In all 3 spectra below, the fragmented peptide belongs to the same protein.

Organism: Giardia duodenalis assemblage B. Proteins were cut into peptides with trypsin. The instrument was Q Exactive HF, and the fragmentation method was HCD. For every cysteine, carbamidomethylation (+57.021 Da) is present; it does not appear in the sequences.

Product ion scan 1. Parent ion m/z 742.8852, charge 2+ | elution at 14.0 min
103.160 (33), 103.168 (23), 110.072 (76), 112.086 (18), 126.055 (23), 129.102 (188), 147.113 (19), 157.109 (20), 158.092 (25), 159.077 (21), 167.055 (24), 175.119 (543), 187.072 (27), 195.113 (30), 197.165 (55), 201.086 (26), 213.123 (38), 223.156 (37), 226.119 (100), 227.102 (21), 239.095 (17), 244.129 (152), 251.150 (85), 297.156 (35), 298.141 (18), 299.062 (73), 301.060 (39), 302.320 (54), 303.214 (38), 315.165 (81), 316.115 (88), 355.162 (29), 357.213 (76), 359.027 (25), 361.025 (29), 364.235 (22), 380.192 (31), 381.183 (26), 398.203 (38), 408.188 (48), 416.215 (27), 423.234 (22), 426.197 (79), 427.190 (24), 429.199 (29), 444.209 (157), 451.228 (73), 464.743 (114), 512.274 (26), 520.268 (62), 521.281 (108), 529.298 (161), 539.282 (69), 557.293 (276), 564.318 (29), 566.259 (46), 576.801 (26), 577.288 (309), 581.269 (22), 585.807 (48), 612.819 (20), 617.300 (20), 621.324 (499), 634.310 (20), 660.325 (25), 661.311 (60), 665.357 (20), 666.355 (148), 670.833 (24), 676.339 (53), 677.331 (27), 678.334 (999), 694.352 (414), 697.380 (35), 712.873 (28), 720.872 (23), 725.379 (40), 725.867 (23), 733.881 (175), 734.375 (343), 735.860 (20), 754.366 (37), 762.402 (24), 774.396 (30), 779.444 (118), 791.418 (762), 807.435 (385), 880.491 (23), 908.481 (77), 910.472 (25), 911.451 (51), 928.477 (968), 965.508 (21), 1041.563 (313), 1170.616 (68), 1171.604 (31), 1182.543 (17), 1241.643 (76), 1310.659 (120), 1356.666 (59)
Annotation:
110.072 → Imm-H
112.086 → Imm-R-NH3
157.109 → y1-H2O
158.092 → y1-NH3
159.077 → int TG
175.119 → y1
187.072 → int DA
201.086 → int AE
223.156 → int LH-CO
226.119 → b2-H2O
227.102 → b2-NH3
244.129 → b2
251.150 → int LH
297.156 → b3-H2O
298.141 → b3-NH3
303.214 → y2
315.165 → b3
316.115 → int DAE
364.235 → int LHI
380.192 → int ELH
416.215 → a4
426.197 → b4-H2O
429.199 → int DAEL
444.209 → b4
451.228 → int AELH
464.743 → y8++
512.274 → y9-H2O++
520.268 → y4
521.281 → y9++
529.298 → a5
539.282 → b5-H2O
557.293 → b5
576.801 → y10-H2O++
577.288 → y5
585.807 → y10++
621.324 → y11++
660.325 → y6-H2O
661.311 → y6-NH3
666.355 → a6
676.339 → b6-H2O
677.331 → b6-NH3
678.334 → y6
694.352 → b6
733.881 → p-H2O++
734.375 → p-NH3++
774.396 → y7-NH3
779.444 → a7
791.418 → y7
807.435 → b7
880.491 → a8
908.481 → b8
910.472 → y8-H2O
911.451 → y8-NH3
928.477 → y8
965.508 → b9
1041.563 → y9
1241.643 → y11
1310.659 → b12
1356.666 → y12
Proposed peptide: KDAELHITGGCKR
Probability correct: 99%

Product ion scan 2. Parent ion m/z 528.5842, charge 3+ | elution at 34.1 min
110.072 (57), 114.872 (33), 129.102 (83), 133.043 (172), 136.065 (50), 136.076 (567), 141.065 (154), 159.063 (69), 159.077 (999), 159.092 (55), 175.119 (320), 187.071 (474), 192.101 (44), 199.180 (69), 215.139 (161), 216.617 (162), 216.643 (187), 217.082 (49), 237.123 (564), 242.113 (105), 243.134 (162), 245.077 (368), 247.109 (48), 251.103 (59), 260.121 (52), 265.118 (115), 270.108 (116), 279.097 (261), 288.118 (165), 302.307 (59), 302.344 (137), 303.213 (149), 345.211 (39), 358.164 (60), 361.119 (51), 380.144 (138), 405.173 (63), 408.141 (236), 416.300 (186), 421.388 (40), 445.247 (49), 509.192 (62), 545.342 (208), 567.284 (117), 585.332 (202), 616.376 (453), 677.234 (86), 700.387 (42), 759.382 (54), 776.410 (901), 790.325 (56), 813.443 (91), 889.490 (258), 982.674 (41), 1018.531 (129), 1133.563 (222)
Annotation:
133.043 → Imm-C(cam)
136.076 → Imm-Y
159.077 → a2
175.119 → y1
187.071 → b2
215.139 → int EI-CO
217.082 → int DE-CO
237.123 → int TY-CO
243.134 → int EI
245.077 → int DE
247.109 → int TY-H2O
251.103 → int YD-CO
260.121 → a3
265.118 → int TY
270.108 → b3-H2O
279.097 → int YD
288.118 → b3
303.213 → y2
361.119 → int CAE
380.144 → int TYD
408.141 → int YDE
416.300 → y3
445.247 → y7++
545.342 → y4
567.284 → y9++
616.376 → y5
677.234 → b6-H2O
759.382 → y6-NH3
776.410 → y6
790.325 → b7-H2O
889.490 → y7
1018.531 → y8
1133.563 → y9
Proposed peptide: DATYDEICAEIKR
Probability correct: 99%

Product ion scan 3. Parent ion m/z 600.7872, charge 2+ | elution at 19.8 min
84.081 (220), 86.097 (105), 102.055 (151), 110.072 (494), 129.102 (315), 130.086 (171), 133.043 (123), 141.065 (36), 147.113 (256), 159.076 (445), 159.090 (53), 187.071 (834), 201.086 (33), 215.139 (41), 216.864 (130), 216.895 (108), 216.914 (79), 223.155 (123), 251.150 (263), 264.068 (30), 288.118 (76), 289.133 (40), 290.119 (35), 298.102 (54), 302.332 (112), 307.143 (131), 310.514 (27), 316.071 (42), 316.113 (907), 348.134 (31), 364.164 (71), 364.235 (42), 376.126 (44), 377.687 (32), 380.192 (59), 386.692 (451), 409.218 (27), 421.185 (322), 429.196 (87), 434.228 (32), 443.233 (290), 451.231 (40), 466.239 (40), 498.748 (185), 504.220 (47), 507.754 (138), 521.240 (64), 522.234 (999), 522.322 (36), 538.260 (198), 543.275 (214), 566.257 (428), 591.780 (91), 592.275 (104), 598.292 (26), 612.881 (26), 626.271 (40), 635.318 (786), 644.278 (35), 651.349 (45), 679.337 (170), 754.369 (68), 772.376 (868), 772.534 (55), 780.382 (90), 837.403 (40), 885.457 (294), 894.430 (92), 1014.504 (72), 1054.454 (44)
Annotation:
84.081 → Imm-K-NH3
86.097 → Imm-L/I
102.055 → Imm-E
110.072 → Imm-H
129.102 → y1-H2O
130.086 → y1-NH3
133.043 → Imm-C(cam)
147.113 → y1
159.076 → a2
187.071 → b2
201.086 → int AE
215.139 → int IT
223.155 → int LH-CO
251.150 → int LH
288.118 → a3
289.133 → y2-H2O
290.119 → y2-NH3
298.102 → b3-H2O
307.143 → y2
316.113 → b3
364.164 → y3
364.235 → int LHI
376.126 → int TGGC
377.687 → y7-H2O++
380.192 → int ELH
386.692 → y7++
409.218 → int HITG
421.185 → y4
429.196 → b4
434.228 → y8-H2O++
443.233 → y8++
451.231 → int AELH
498.748 → y9-H2O++
504.220 → y5-H2O
507.754 → y9++
522.234 → y5
538.260 → a5
543.275 → y10++
566.257 → b5
591.780 → p-H2O++
592.275 → p-NH3++
635.318 → y6
651.349 → a6
679.337 → b6
754.369 → y7-H2O
772.376 → y7
780.382 → b7
837.403 → b8
885.457 → y8
894.430 → b9
1014.504 → y9
1054.454 → b10
Proposed peptide: DAELHITGGCK
Probability correct: 99%

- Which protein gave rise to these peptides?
  Glyceraldehyde-3-phosphate dehydrogenase (QR46_3453, A0A132NR14).

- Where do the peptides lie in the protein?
  KDAELHITGGCKR (105-117), DAELHITGGCK (106-116), DATYDEICAEIKR (252-264).

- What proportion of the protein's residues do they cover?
  Together they cover 26 out of 336 residues (8%).